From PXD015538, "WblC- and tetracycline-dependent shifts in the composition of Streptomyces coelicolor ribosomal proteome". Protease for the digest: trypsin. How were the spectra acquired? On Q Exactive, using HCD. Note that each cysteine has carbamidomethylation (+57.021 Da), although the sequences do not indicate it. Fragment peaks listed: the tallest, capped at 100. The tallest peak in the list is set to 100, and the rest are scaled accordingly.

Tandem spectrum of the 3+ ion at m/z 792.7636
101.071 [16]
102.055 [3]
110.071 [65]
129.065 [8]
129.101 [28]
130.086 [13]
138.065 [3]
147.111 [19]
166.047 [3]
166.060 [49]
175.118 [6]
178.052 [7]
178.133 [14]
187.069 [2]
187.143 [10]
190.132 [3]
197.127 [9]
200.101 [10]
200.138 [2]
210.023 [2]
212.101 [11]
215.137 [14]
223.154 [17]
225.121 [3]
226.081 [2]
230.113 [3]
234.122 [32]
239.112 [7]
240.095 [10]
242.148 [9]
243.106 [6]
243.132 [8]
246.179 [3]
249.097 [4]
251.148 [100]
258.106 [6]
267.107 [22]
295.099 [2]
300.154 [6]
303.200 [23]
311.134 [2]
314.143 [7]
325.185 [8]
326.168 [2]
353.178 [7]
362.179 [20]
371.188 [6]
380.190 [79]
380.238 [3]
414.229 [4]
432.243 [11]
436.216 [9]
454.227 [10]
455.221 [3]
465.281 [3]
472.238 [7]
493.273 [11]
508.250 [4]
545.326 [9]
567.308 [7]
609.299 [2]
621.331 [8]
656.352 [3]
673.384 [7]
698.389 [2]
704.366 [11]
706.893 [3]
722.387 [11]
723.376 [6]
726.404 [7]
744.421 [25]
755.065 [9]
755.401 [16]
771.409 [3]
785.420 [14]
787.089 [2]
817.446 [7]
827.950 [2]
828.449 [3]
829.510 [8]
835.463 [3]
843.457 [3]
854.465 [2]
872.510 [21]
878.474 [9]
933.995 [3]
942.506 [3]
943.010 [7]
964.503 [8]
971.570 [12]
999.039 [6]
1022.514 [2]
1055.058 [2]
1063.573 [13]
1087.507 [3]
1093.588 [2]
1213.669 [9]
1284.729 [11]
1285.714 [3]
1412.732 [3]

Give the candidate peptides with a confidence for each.
IHEIQTIEQANQVKAQLEGVK
Confidence: 99%

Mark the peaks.
101.071,immonium Q
102.055,immonium E
110.071,immonium H
129.101,y1-H2O
130.086,y1-NH3
147.111,y1
187.069,internal EG
187.143,internal TI-CO
197.127,internal TI-H2O
200.101,internal QA
200.138,internal KA
212.101,internal QT-H2O
215.137,internal TI
223.154,a2
225.121,internal EI-H2O
230.113,internal QT
239.112,internal HE-CO
240.095,internal EQ-H2O
242.148,internal IQ
243.106,internal NQ
243.132,internal EI
246.179,y2
249.097,internal HE-H2O
251.148,b2
258.106,internal EQ
267.107,internal HE
300.154,internal LEG
303.200,y3
314.143,internal QAN
353.178,b6-NH3^2+
362.179,b3-H2O
371.188,internal EIQ
380.190,b3
414.229,y4-H2O
432.243,y4
465.281,a4
472.238,internal EIQT
493.273,b4
508.250,internal HEIQ
545.326,y5
621.331,b5
656.352,y6-NH3
673.384,y6
704.366,b6-H2O
706.893,y13^2+
722.387,b6
726.404,y7-H2O
744.421,y7
755.065,y20^3+
755.401,y20^3+ isotope
771.409,y14^2+
787.089,p-NH3^3+
817.446,b7-H2O
827.950,y15^2+
828.449,y15^2+ isotope
835.463,b7
843.457,b15-H2O^2+
872.510,y8
878.474,y16^2+
933.995,y17-NH3^2+
942.506,y17^2+
943.010,y17^2+ isotope
964.503,b8
971.570,y9
999.039,y18^2+
1055.058,y19-NH3^2+
1063.573,y19^2+
1213.669,y11
1284.729,y12